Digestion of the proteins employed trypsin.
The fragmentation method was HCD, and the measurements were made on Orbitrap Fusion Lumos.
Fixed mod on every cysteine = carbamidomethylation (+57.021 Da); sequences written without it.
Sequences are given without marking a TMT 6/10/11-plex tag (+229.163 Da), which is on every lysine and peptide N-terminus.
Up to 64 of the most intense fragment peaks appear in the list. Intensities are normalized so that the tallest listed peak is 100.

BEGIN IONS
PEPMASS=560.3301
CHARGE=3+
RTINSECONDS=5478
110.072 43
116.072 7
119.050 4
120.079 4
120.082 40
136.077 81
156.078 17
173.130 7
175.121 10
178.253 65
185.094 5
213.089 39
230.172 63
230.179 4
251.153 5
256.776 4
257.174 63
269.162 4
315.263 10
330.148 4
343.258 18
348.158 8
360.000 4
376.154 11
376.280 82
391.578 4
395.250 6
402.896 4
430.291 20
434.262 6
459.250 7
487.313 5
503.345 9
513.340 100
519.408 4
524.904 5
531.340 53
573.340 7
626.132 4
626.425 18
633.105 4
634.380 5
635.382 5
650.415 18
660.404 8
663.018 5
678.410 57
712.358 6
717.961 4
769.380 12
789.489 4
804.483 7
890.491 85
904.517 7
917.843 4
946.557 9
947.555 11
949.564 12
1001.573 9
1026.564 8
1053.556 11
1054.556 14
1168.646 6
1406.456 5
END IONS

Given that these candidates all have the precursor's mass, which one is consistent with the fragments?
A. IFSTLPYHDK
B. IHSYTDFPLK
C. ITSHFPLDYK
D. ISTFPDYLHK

Option D: ISTFPDYLHK. Counting the matched b and y ions gives 4 for A, 3 for B, 3 for C and 14 for D.

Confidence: very strong
Annotated peaks: immonium H 110.07, immonium F 120.08, immonium Y 136.08, PD-CO internal 185.09, PD internal 213.09, intact tag 230.17, LH internal 251.15, y2^2 257.17, a1 315.26, b1 343.26, PDY internal 376.15, y1 376.28, y4^2 395.25, b2 430.29, a3 503.35, y2 513.34, b3 531.34, y3 626.43, a4 650.42, b4-H2O 660.40, b4 678.41, y4 789.49, b6 890.49, y5 904.52, y6 1001.57, b7 1053.56, b7 M+1 1054.56